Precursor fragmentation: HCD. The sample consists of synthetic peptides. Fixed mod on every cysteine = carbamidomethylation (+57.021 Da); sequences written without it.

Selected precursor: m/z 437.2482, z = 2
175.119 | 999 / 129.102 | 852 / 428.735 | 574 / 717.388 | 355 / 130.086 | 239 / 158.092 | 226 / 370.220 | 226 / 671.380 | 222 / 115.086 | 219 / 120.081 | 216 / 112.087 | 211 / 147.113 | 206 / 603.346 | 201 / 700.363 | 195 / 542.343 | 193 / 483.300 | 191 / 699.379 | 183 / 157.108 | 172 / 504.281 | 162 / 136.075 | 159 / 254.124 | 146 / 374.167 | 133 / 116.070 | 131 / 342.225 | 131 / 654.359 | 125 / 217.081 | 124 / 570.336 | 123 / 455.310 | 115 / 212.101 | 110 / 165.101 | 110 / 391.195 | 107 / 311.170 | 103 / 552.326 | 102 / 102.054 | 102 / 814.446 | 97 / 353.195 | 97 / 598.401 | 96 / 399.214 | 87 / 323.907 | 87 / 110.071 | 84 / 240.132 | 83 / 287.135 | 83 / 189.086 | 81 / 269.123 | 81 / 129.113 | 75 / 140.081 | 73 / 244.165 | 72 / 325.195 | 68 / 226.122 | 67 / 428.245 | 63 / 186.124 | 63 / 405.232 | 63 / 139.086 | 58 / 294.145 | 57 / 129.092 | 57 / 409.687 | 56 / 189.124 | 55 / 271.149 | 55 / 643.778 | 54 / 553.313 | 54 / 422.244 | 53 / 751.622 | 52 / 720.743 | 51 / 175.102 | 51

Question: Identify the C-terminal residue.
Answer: Arginine, written R.

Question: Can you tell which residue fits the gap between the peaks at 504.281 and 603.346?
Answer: The gap equals 99.065 and corresponds to valine (V), which has a residue mass of 99.068.

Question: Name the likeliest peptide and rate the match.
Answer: RNVISER (99%)

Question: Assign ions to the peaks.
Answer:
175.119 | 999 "y1" / 129.102 | 852 "?" / 428.735 | 574 "parent-NH3^2" / 717.388 | 355 "y6" / 130.086 | 239 "?" / 158.092 | 226 "y1-NH3" / 370.220 | 226 "b3" / 671.380 | 222 "a6" / 115.086 | 219 "?" / 120.081 | 216 "?" / 112.087 | 211 "R-NH3 immonium" / 147.113 | 206 "?" / 603.346 | 201 "y5" / 700.363 | 195 "y6-NH3" / 542.343 | 193 "a5" / 483.300 | 191 "b4" / 699.379 | 183 "b6" / 157.108 | 172 "y1-H2O" / 504.281 | 162 "y4" / 136.075 | 159 "?" / 254.124 | 146 "b2-NH3" / 374.167 | 133 "y3-NH3" / 116.070 | 131 "?" / 342.225 | 131 "a3" / 654.359 | 125 "?" / 217.081 | 124 "internal SE" / 570.336 | 123 "b5" / 455.310 | 115 "a4" / 212.101 | 110 "?" / 165.101 | 110 "?" / 391.195 | 107 "y3" / 311.170 | 103 "?" / 552.326 | 102 "b5-H2O" / 102.054 | 102 "E immonium" / 814.446 | 97 "?" / 353.195 | 97 "b3-NH3" / 598.401 | 96 "?" / 399.214 | 87 "?" / 323.907 | 87 "?" / 110.071 | 84 "?" / 240.132 | 83 "?" / 287.135 | 83 "y2-NH3" / 189.086 | 81 "internal SE-CO" / 269.123 | 81 "?" / 129.113 | 75 "a1" / 140.081 | 73 "?" / 244.165 | 72 "?" / 325.195 | 68 "?" / 226.122 | 67 "?" / 428.245 | 63 "parent-H2O^2" / 186.124 | 63 "?" / 405.232 | 63 "?" / 139.086 | 58 "?" / 294.145 | 57 "?" / 129.092 | 57 "?" / 409.687 | 56 "?" / 189.124 | 55 "?" / 271.149 | 55 "b2" / 643.778 | 54 "?" / 553.313 | 54 "b5-NH3" / 422.244 | 53 "?" / 751.622 | 52 "?" / 720.743 | 51 "?" / 175.102 | 51 "?"

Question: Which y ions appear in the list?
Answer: y1, y3, y4, y5 and y6.

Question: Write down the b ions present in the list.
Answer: b2, b3, b4, b5 and b6.

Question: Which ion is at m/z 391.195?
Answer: Ion: y3. m/z: 391.195. Corresponds to the last 3 residues (SER), charge 1+.